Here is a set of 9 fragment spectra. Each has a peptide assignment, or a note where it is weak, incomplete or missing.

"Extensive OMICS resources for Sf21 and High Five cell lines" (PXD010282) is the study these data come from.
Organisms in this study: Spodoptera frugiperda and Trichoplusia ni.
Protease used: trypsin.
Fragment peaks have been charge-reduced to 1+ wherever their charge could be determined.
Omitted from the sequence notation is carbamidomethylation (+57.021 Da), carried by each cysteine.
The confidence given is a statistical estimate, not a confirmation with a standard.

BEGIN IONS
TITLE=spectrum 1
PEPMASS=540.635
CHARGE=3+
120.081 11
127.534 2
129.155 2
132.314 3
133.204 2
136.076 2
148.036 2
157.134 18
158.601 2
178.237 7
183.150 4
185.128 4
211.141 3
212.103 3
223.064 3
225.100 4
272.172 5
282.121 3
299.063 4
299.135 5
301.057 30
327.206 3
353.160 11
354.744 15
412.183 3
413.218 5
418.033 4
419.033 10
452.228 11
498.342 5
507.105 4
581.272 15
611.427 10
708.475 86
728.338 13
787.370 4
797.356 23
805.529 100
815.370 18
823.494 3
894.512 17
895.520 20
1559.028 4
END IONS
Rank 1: SHGAVEFSPPLLIPR - 99%
Explained peaks:
y2: 272.172
y4: 498.342
y5: 611.427
y6: 708.475
y6 2+: 354.744
y7: 805.529
b2: 225.100
b3: 282.121
b4: 353.160
b5: 452.228
b6: 581.272
b7: 728.338
b8: 815.370
b8-H2O: 797.356
imm F: 120.081

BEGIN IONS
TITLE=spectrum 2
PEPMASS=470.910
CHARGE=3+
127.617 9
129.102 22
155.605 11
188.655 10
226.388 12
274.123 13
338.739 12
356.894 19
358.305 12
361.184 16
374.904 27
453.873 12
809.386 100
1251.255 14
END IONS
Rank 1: LCTVKPVHDGER - 90%
Explained peaks:
y3: 361.184
y7: 809.386
b2: 274.123

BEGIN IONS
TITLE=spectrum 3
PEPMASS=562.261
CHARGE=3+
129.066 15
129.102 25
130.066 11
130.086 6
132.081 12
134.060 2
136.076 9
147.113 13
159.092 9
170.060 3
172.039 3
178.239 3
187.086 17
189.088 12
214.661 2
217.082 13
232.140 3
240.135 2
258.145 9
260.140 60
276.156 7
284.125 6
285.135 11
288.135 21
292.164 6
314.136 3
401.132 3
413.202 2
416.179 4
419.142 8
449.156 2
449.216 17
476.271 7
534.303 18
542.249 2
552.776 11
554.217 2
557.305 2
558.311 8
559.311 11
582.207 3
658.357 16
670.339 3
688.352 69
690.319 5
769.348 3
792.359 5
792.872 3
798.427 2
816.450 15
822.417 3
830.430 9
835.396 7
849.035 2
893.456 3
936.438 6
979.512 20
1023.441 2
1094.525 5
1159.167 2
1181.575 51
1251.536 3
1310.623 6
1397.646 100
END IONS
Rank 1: TWSESDYKPDTVEK - 99%
Explained peaks:
y1: 147.113
y2: 276.156
y4: 476.271
y6: 688.352
y7: 816.450
y8: 979.512
y10: 1181.575
y11: 1310.623
y12: 1397.646
y13 2+: 792.359
b2: 288.135
y1-H2O: 129.102
y1-NH3: 130.086
y2-H2O: 258.145
y2-NH3 2+: 130.066
y6-H2O: 670.339
y12-H2O 2+: 690.319
a2: 260.140
internal SE-CO: 189.088
internal SE: 217.082
internal YK: 292.164
internal PDT: 314.136
internal PDTV: 413.202
internal SESD: 419.142
internal PDTVE: 542.249
imm Y: 136.076
imm W: 159.092

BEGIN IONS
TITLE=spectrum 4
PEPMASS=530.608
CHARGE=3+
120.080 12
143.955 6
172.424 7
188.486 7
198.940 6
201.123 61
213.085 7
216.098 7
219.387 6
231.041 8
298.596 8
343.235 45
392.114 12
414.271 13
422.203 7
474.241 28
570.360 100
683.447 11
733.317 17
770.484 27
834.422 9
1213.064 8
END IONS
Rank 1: DLDEM(ox)LSSLGVAPVK - 90%
Explained peaks:
y3: 343.235
y4: 414.271
y6: 570.360
y7: 683.447
y8: 770.484
b6: 733.317
a2: 201.123
internal DEM(ox): 392.114

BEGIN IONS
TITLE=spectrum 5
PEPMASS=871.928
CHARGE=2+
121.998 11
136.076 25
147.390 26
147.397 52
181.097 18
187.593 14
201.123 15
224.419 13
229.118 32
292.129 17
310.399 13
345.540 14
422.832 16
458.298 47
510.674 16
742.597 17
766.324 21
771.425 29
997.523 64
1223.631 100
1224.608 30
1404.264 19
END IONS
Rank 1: VEYQPEPEPTDPTLK - 90%
Explained peaks:
y4: 458.298
y7: 771.425
y9: 997.523
y11: 1223.631
b2: 229.118
a2: 201.123
internal YQ: 292.129
imm Y: 136.076

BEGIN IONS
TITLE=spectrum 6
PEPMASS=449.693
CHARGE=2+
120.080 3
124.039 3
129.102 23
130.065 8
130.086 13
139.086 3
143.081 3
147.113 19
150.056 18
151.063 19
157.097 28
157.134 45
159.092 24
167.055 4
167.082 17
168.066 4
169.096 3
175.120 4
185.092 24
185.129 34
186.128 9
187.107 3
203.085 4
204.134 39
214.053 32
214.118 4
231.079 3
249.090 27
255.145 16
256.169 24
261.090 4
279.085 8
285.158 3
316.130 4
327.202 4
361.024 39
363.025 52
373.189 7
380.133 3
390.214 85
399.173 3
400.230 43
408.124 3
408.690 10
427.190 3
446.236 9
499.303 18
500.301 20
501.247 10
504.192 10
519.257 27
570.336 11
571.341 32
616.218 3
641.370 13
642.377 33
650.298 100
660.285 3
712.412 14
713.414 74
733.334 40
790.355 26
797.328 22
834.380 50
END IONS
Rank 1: TM(ox)MEWGK - 99%
Explained peaks:
y1: 147.113
y2: 204.134
y3: 390.214
y4: 519.257
y5: 650.298
y6: 797.328
y6 2+: 399.173
b2: 249.090
b3: 380.133
y1-H2O: 129.102
y1-NH3: 130.086
y2-NH3: 187.107
y3-NH3: 373.189
y4-H2O: 501.247
y6-CH4SO: 733.334
b2-CH4SO: 185.092
b2-H2O: 231.079
b3-CH4SO: 316.130
internal M(ox)ME: 408.124
internal MEWG: 504.192
imm W: 159.092

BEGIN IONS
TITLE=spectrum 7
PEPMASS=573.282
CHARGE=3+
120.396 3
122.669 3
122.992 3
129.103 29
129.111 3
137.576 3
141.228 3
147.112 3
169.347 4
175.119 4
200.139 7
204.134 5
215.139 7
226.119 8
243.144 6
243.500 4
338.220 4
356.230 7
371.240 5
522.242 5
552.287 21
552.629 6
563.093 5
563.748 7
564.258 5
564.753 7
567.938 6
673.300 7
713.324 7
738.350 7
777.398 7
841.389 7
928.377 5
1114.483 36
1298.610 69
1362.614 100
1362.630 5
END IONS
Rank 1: KNIPEGTHQYDLM(ox)R - 90%
Explained peaks:
y1: 175.119
y5: 713.324
y6: 841.389
y11: 1362.614
y12 2+: 738.350
b2: 243.144
b3: 356.230
y3-CH4SO: 371.240
y11-CH4SO: 1298.610
y11-NH3 2+: 673.300
b2-NH3: 226.119
b3-H2O: 338.220

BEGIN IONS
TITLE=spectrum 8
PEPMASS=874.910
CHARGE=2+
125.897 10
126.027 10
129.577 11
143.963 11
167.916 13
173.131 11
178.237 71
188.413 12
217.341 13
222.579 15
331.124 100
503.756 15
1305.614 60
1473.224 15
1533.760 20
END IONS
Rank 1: SQDISSMSLNTSDVHK - 60%
Explained peaks:
y12: 1305.614
b3: 331.124

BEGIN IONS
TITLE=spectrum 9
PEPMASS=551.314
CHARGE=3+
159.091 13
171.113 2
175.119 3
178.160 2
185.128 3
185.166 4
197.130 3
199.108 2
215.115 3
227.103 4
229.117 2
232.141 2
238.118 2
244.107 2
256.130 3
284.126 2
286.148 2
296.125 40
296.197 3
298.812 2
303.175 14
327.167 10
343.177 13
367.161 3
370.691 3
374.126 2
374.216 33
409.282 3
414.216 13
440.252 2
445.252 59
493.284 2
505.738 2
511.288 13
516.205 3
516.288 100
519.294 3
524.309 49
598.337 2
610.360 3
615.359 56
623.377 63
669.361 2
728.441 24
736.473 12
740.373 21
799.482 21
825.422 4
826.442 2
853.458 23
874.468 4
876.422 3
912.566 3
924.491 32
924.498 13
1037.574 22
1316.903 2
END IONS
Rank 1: VGWAPSAALALVAAAAGR - 99%
Explained peaks:
y1: 175.119
y2: 232.141
y3: 303.175
y4: 374.216
y5: 445.252
y6: 516.288
y7: 615.359
y8: 728.441
y9: 799.482
y10: 912.566
b3: 343.177
b4: 414.216
b8: 740.373
b9: 853.458
b10: 924.491
b11: 1037.574
y2-NH3: 215.115
y3-NH3: 286.148
y7-NH3: 598.337
internal VA: 171.113
internal AL: 185.128
internal APS-H2O: 238.118
internal GW: 244.107
internal APS: 256.130
internal APSA: 327.167
internal PSAAL: 440.252
internal PSAALA: 511.288
imm W: 159.091